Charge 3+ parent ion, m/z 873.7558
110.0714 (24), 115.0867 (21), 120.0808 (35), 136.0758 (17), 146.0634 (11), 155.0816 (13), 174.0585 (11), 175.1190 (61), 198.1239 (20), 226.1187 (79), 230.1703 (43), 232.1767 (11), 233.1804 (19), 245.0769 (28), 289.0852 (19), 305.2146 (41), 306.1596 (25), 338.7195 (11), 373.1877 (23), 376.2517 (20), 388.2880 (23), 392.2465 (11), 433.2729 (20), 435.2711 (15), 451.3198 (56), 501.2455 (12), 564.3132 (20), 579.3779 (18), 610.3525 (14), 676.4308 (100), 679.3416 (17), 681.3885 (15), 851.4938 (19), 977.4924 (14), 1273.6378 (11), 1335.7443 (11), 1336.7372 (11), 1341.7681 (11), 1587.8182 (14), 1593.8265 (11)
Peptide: (ac)-MDEQSQGM(ox)QGPPVPQFQPQK(tmtpro) 90%
Modifications: acetylation on the N-terminus, oxidation on M8 and a TMTpro tag on K20
Calculated mass: 2618.2430 Da
Intensity explained: 35%
Bond coverage: 5 of 19
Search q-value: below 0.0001
Protein match: Serine/threonine-protein kinase Nek7 (NEK7, Q8TDX7)
Location: 1-20
Organism: Homo sapiens
Neutral mass: 2618.246 Da
Order not fixed by the main ion series: E3-Q17
Annotation: y3 = 676.4308, y1 = 451.3198, tag ion = 305.2146, imm F = 120.0808, int PQF = 373.1877, b2 = 289.0852, y2 = 579.3779, int PQFQ = 501.2455, a1 = 146.0634, b1 = 174.0585, y3²⁺ = 338.7195

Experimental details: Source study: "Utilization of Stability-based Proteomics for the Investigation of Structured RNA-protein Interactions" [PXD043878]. Sample source (organism): Homo sapiens. Experimental condition: strain: LNCaP; material: nuclear lysate. Proteolysis: trypsin. MS2 spectra: HCD, acquired on Orbitrap Exploris 480.